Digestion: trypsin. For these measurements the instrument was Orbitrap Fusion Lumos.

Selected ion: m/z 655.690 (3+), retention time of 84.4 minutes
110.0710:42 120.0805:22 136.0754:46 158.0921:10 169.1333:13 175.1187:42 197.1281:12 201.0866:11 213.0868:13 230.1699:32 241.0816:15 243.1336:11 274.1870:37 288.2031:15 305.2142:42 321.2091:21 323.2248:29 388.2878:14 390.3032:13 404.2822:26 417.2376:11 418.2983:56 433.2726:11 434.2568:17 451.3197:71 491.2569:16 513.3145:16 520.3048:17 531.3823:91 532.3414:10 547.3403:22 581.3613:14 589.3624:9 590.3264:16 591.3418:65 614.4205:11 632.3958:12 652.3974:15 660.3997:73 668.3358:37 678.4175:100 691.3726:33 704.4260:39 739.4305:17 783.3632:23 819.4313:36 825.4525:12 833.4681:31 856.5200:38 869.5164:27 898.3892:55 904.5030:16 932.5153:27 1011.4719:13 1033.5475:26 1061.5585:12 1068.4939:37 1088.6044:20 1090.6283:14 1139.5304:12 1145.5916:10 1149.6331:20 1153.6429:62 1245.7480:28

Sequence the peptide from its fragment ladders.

At charge 3+, a precursor m/z of 655.690 gives a neutral mass of 1964.048 Da.

Start at 19.018 (water plus a proton) and follow the y series from the C-terminus:
y1 175.1187: +156.1009 = R
y ion 491.2569: +316.1382 = possibly C(+57.02) + R (order not shown)
y ion 590.3264: +99.0695 = V
y ion 691.3726: +101.0462 = T
y ion 819.4313: +128.0587 = Q
y ion 932.5153: +113.0840 = L/I
y ion 1061.5585: +129.0432 = E
Last y ion to MH+: 903.50 = a gap, left open

From the N-terminus, the b series, with one proton (1.007) as its origin:
b1 433.2726: +432.2653 = Q with the terminal +304.21
b2 520.3048: +87.0322 = S
b3 591.3418: +71.0370 = A
b4 704.4260: +113.0842 = L/I
b5 833.4681: +129.0421 = E
b6 904.5030: +71.0349 = A
b7 1033.5475: +129.0445 = E

Reading, N- to C-terminus: [TMTpro]-QSALEAELQTV<316.1382>R (unresolved stretches are given as masses). L is written for L/I.

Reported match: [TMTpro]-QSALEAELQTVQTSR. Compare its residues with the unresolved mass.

316.1382 Da is QTS, whose residues add up to 316.138.
The peptide's calculated mass is 1964.050 Da.

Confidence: high
Peak annotations:
ion	m/z
y1-NH3	158.0921
y1	175.1187
tag ion	305.2142
b1	433.2726
y4	491.2569
b2	520.3048
y5	590.3264
b3	591.3418
y6	691.3726
b4	704.4260
y7	819.4313
b5	833.4681
b6	904.5030
y8	932.5153
b7	1033.5475
y9	1061.5585